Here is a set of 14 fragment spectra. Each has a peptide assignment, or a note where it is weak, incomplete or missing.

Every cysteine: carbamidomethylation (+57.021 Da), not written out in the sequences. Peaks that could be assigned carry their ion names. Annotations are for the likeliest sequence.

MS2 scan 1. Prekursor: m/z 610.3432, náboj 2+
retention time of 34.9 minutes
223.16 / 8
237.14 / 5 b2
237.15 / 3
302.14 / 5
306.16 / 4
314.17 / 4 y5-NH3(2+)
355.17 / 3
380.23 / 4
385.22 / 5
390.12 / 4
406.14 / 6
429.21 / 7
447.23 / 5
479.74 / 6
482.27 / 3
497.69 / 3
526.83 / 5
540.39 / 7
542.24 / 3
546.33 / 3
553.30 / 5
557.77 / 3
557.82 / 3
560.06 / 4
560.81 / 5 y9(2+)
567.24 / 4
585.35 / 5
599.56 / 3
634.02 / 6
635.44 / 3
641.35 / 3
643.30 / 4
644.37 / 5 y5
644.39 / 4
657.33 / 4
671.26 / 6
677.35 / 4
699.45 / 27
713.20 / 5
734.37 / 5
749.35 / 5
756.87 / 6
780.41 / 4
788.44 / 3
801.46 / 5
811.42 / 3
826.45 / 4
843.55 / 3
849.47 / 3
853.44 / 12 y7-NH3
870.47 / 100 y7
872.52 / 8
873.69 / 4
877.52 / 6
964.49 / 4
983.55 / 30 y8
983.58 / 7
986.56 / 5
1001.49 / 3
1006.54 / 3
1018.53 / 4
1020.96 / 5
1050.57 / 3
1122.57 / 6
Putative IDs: {"VHIPEVLEQR": "highly likely, 90%"}
Formula: C54H90N16O16; Mass error: -0.2 ppm; Bond coverage: 4 of 9; Observed mass: 1218.672 Da

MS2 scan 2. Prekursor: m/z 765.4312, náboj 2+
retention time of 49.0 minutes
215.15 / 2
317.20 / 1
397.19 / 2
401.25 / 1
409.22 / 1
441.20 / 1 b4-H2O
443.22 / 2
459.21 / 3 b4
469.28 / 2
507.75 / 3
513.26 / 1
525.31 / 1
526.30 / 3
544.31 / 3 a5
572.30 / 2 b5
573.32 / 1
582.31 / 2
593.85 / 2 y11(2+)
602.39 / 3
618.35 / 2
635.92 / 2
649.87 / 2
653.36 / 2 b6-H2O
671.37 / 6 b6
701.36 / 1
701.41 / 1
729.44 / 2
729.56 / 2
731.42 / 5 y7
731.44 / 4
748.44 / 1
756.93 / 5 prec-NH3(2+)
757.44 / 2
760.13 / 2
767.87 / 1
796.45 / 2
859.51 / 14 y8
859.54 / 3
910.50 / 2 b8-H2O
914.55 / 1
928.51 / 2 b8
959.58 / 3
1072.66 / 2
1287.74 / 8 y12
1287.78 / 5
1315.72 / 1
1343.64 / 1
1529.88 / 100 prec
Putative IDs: {"ELTDLVKEVSVAAR": "highly likely, 90%"}
Formula: C66H116N18O23; Mass error: +1.2 ppm; Bond coverage: 7 of 13; Observed mass: 1528.848 Da

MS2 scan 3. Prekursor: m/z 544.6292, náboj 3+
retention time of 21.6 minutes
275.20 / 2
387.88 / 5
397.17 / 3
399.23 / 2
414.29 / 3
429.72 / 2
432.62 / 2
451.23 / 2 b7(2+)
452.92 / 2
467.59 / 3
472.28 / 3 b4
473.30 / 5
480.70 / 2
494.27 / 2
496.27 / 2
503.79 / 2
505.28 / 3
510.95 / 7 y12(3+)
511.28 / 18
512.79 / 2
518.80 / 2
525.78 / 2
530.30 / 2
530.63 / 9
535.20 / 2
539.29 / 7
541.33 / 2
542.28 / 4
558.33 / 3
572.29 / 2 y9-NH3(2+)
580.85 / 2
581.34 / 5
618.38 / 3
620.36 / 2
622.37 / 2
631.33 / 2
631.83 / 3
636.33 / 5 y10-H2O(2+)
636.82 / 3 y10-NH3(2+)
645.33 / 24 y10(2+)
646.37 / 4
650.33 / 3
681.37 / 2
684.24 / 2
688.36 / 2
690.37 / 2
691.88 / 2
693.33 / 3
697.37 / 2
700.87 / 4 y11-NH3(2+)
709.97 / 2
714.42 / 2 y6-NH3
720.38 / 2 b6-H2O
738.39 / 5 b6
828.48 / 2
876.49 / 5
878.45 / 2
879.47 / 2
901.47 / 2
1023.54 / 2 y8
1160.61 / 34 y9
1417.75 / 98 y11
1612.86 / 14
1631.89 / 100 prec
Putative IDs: {"TLKEHEYIGMVRR": "almost certain, 99%"}
Formula: C71H118N22O20S; Mass error: +2.7 ppm; Bond coverage: 7 of 12; Protein: Geranylgeranyl diphosphate reductase, chloroplastic (CHLP, Q9CA67); Taxon: Arabidopsis thaliana; Observed mass: 1630.866 Da

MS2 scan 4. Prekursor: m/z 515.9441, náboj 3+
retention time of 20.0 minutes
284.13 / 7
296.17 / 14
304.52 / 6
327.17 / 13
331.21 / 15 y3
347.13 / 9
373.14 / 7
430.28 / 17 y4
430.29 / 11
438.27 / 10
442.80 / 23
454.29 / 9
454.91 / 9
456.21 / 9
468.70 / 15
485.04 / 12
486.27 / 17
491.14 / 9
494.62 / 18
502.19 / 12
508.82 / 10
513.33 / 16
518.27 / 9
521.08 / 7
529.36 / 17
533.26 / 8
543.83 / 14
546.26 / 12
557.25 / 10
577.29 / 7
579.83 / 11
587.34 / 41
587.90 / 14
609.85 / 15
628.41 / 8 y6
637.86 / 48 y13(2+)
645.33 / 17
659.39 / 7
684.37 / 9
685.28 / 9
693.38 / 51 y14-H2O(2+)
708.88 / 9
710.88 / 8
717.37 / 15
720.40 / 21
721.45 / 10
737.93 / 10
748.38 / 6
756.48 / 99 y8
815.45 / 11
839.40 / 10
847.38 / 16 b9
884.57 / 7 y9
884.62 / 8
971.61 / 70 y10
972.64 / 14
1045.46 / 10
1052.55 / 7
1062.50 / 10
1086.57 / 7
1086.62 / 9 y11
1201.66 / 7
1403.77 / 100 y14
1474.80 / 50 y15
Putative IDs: {"AAETSDSKGAVVVGVR": "almost certain, 99%"}
Formula: C64H112N20O24; Mass error: -3.5 ppm; Bond coverage: 11 of 15; Observed mass: 1544.810 Da

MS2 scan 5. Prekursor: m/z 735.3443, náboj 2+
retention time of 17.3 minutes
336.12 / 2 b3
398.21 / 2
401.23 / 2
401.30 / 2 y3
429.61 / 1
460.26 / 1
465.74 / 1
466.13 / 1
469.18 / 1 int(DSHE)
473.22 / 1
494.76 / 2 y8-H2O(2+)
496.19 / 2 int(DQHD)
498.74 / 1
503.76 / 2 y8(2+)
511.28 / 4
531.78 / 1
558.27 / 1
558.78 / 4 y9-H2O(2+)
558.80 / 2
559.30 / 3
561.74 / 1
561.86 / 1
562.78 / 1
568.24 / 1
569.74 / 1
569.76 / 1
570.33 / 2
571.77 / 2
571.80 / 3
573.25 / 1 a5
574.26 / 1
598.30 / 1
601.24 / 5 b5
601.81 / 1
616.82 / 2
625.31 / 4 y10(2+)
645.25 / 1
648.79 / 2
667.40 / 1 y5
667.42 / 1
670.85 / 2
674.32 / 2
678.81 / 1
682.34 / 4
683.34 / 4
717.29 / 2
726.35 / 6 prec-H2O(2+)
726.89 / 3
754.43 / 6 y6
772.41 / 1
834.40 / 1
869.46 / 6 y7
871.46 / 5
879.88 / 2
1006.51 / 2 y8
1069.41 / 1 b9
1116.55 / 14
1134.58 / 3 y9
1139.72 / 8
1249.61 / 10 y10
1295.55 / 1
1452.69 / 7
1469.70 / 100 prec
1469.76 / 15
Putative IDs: {"GYDQHDSHELLR": "almost certain, 99%"}
Formula: C62H92N20O22; Mass error: +3.1 ppm; Bond coverage: 7 of 11; Observed mass: 1468.674 Da

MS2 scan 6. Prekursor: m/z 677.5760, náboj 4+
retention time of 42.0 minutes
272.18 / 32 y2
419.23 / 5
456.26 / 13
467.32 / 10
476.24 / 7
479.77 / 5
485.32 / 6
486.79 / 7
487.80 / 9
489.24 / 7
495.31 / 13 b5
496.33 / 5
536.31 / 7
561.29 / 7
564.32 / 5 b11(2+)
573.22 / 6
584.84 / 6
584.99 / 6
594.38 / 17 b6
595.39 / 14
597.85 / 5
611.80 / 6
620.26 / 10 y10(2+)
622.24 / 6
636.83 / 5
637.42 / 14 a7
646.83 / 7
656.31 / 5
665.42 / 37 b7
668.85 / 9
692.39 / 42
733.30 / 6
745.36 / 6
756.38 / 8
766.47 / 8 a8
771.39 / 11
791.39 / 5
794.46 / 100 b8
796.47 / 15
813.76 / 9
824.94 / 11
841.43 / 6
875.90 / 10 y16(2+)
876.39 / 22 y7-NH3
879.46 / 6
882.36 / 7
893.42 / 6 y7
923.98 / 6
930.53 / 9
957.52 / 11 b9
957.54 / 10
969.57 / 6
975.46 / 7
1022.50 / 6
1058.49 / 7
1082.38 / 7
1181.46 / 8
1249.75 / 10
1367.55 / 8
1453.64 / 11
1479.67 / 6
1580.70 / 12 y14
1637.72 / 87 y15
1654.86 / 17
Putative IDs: {"RGAPIVAEYLGGAVNCDAHHMTDPR": "highly likely, 90%"}
Formula: C114H179N37O36S2; Mass error: -0.2 ppm; Bond coverage: 10 of 24; Observed mass: 2706.275 Da

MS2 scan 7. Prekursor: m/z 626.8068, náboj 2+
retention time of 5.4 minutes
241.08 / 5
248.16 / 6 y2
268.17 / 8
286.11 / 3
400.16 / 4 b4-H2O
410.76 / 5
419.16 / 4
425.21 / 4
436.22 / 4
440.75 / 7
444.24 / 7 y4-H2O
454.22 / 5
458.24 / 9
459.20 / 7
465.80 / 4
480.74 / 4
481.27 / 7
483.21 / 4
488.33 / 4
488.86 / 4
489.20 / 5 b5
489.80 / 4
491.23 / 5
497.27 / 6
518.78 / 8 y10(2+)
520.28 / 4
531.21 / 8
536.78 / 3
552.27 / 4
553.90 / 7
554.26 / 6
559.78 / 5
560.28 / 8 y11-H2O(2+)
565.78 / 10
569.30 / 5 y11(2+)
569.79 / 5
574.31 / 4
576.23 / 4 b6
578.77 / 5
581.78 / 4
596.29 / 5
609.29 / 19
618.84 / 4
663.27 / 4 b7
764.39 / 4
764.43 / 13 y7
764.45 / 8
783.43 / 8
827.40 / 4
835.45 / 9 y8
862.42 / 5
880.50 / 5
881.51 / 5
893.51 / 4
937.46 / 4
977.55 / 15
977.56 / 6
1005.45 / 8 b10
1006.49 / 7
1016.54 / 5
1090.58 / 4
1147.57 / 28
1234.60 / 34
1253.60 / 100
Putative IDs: {"DTSNASSKVDTK": "highly likely, 90%"}
Formula: C49H85N15O23; Mass error: +3.8 ppm; Bond coverage: 7 of 11; Observed mass: 1251.599 Da

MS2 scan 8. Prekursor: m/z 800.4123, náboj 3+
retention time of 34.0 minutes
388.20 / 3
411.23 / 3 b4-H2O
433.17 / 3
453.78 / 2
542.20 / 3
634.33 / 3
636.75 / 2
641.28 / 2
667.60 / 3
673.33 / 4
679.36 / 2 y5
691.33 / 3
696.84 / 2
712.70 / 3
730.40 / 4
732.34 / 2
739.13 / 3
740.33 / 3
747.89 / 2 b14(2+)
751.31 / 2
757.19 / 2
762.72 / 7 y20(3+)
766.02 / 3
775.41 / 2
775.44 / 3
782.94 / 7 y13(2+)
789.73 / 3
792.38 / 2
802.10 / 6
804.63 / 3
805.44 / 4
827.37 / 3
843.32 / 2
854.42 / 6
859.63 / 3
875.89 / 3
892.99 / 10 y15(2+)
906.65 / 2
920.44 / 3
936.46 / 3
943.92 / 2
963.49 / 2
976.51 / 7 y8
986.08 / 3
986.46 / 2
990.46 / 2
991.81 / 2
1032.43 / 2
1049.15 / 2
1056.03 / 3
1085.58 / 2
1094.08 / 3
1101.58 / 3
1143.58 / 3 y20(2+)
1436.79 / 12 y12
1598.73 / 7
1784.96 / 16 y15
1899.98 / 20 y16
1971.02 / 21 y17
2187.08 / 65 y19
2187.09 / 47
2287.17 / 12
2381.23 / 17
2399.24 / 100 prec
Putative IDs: {"IVSEADGYQPHLIAPEQGYRR": "highly likely, 90%"}
Formula: C106H163N31O33; Mass error: +5.0 ppm; Bond coverage: 10 of 20; Observed mass: 2398.215 Da

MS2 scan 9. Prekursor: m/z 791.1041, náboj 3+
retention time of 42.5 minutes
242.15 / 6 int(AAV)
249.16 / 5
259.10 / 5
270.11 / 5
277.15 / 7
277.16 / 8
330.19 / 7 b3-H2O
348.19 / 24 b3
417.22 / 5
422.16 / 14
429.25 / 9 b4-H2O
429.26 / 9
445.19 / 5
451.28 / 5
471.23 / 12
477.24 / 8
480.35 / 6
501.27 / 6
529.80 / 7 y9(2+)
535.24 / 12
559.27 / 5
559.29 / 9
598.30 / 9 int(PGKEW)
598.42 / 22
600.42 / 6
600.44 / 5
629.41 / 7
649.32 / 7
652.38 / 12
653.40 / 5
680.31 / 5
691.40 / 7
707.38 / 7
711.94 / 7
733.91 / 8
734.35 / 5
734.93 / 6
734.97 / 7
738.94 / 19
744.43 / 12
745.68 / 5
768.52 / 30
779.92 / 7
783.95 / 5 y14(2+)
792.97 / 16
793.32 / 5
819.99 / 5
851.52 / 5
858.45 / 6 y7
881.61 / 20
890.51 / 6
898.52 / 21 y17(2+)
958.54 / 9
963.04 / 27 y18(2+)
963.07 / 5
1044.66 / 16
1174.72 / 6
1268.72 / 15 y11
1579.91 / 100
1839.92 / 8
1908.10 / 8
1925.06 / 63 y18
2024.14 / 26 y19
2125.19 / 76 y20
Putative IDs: {"FVTVESAAVAKPITVNPGKEWK": "highly likely, 90%"}
Formula: C110H175N27O31; Mass error: -1.8 ppm; Bond coverage: 8 of 21; Observed mass: 2370.290 Da

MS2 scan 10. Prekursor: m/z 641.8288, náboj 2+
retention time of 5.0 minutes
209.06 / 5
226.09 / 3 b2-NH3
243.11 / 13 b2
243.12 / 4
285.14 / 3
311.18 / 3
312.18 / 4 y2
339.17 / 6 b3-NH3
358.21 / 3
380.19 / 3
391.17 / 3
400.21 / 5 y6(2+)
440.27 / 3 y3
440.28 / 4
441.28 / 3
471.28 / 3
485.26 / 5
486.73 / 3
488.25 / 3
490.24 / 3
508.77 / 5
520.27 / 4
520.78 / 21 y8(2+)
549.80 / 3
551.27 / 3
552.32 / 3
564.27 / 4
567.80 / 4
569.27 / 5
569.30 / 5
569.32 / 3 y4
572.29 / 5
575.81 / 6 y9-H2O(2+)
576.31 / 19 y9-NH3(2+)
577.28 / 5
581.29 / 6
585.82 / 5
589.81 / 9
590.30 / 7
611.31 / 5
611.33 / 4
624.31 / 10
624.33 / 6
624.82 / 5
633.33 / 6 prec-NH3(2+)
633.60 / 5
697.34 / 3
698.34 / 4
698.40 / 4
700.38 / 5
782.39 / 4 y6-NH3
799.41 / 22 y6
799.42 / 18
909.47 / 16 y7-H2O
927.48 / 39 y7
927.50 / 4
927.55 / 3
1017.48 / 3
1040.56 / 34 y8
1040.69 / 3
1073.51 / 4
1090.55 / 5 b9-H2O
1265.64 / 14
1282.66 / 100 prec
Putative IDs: {"NQIQTEEKHR": "almost certain, 99%"}
Formula: C52H87N19O19; Mass error: +0.4 ppm; Bond coverage: 6 of 9; Observed mass: 1281.643 Da

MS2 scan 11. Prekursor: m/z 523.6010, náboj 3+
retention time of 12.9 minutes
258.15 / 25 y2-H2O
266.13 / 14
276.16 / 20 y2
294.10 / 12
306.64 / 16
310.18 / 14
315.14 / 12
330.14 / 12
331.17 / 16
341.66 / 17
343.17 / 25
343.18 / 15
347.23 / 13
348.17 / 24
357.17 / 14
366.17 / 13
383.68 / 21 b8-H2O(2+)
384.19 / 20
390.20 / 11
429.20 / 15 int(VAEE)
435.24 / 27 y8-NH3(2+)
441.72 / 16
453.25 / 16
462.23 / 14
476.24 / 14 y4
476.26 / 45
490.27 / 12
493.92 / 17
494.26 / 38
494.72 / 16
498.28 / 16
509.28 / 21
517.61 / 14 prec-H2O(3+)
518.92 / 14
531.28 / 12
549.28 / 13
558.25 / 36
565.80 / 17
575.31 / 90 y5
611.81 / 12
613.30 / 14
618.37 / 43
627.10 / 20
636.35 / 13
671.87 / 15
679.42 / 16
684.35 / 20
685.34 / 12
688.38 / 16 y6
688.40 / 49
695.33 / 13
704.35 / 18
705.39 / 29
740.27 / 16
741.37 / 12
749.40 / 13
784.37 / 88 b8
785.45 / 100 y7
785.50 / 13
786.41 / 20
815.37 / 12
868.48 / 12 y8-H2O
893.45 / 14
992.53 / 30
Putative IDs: {"AHSDKSGTPLVAEEK": "highly likely, 90%"}
Formula: C66H109N19O25; Mass error: -1.9 ppm; Bond coverage: 5 of 14; Observed mass: 1567.781 Da

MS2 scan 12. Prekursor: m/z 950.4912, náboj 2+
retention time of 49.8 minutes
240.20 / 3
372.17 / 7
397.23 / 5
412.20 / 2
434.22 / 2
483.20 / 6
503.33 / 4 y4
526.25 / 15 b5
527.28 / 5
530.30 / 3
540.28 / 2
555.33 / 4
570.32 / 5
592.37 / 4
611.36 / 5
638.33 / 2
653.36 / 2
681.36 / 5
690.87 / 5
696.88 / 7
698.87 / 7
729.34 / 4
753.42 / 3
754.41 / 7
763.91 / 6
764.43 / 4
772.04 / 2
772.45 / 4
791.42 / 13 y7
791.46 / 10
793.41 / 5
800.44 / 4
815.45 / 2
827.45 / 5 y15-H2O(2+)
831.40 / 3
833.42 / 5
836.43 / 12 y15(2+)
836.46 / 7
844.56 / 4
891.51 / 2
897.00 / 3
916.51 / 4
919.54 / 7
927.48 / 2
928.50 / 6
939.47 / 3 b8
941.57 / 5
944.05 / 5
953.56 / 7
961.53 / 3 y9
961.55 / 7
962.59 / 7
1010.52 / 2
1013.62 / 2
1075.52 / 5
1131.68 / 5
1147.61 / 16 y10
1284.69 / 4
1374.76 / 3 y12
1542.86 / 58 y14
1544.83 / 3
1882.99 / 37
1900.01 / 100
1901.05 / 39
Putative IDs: {"DLEPALNWAVSNSDKLK": "highly likely, 90%"}
Formula: C84H134N22O28; Mass error: -3.1 ppm; Bond coverage: 7 of 16; Protein: Protein RMD5 homolog (RMD5, Q9T075); Taxon: Arabidopsis thaliana; Observed mass: 1898.968 Da

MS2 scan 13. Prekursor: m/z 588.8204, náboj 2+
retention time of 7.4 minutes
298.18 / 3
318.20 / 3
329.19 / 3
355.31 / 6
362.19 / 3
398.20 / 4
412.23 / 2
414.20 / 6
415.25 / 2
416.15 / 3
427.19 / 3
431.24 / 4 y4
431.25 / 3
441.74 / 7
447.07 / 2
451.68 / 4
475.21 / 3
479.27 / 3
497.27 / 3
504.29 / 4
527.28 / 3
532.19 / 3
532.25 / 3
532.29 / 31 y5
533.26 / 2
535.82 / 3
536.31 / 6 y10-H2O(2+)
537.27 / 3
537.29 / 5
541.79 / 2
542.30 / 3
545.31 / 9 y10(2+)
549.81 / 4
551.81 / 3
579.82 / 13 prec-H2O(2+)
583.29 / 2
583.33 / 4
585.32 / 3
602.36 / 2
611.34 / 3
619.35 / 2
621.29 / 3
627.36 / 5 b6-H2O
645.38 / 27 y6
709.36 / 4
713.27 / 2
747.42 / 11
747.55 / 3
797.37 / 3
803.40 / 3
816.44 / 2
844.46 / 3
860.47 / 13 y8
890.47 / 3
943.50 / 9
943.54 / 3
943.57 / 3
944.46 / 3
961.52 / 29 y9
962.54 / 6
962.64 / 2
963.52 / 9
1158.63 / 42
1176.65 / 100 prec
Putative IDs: {"SKTNTITAQGR": "almost certain, 99%"}
Formula: C47H85N17O18; Mass error: +0.3 ppm; Bond coverage: 6 of 10; Observed mass: 1175.626 Da

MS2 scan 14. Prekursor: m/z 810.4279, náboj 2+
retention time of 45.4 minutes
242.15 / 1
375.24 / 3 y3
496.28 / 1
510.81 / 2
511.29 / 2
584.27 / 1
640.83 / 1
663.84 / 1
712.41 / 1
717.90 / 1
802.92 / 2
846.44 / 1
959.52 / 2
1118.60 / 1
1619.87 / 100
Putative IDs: {"SLGNIDFNRIDLSR": "about even, 60%", "none of these": "about even, 40%"}
Observed mass: 1618.841 Da

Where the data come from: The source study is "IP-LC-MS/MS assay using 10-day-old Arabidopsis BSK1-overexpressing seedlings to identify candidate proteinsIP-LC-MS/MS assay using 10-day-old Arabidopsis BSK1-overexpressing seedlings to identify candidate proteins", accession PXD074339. Biological source: Arabidopsis thaliana. Digested with trypsin. The fragmentation method was CID, and the measurements were made on timsTOF Pro.